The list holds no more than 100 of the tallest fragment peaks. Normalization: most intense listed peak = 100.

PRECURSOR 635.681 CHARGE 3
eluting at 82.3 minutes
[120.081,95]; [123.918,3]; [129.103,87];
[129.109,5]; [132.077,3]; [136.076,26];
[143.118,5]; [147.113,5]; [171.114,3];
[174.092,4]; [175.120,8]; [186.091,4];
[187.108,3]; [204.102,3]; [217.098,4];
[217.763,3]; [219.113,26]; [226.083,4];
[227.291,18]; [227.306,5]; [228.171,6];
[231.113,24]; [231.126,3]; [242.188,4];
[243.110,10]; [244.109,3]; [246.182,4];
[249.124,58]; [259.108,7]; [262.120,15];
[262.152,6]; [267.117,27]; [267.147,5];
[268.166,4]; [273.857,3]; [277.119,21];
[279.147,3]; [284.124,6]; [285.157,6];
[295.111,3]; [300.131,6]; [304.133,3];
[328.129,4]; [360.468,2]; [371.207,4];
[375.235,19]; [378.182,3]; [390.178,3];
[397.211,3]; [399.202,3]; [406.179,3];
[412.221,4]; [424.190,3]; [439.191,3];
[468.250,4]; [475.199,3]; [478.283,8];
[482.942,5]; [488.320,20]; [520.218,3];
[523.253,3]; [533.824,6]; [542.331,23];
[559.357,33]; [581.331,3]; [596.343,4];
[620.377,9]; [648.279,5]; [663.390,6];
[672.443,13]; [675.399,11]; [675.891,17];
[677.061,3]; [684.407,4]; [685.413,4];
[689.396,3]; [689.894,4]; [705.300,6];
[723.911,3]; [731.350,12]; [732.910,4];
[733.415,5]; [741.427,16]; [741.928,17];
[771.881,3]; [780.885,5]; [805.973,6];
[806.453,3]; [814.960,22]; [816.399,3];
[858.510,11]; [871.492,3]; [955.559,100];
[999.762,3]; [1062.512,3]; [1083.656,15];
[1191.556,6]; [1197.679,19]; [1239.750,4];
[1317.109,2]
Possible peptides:
1. EFFNQGVKPGELAIISR (0.99)
Chemical formula: C87H137N23O25
Monoisotopic mass: 1904.0156 Da
Intensity explained: 60%
Cleavages seen: 13 of 16
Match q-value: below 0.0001
Observed mass: 1904.021 Da
Residues whose order the peaks leave open: E1-F2, G6-V7, G10-E11
Assigned peaks:
120.081  Imm-F
175.120  y1
228.171  int VK
243.110  int NQ
249.124  a2
259.108  b2-18
262.120  int FN
262.152  y2
277.119  b2
284.124  int PGE
285.157  int QGV
300.131  int NQG
375.235  y3
390.178  int FNQ
397.211  int PGEL
399.202  int NQGV
406.179  b3-18
412.221  int KPGE
424.190  b3
468.250  int PGELA
478.283  y9^2
488.320  y4
520.218  b4-18
542.331  y10^2
559.357  y5
581.331  int PGELAI
620.377  y12^2
648.279  b5-18
672.443  y6
675.399  y13-18^2
675.891  y13-17^2
684.407  y13^2
705.300  b6-18
732.910  y14-17^2
733.415  y14-17^2 13C
741.427  y14^2
741.928  y14^2 13C
806.453  y15-17^2
814.960  y15^2
858.510  y8
955.559  y9
1083.656  y10
1239.750  y12

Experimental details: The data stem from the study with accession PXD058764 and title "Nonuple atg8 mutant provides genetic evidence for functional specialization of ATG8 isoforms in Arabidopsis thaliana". Sample organism: Arabidopsis thaliana. The study tests whether the nine ATG8 isoforms of Arabidopsis thaliana have specialised functions, using a nonuple atg8 mutant complemented with single isoforms. Proximity labelling proteomics (TurboID fused to ATG8A or ATG8H, with TurboID alone as control) in seedlings under nitrogen starvation or control medium identifies isoform-specific interactors. enzyme=trypsin. Which instrument and fragmentation? Orbitrap Exploris 480 and HCD.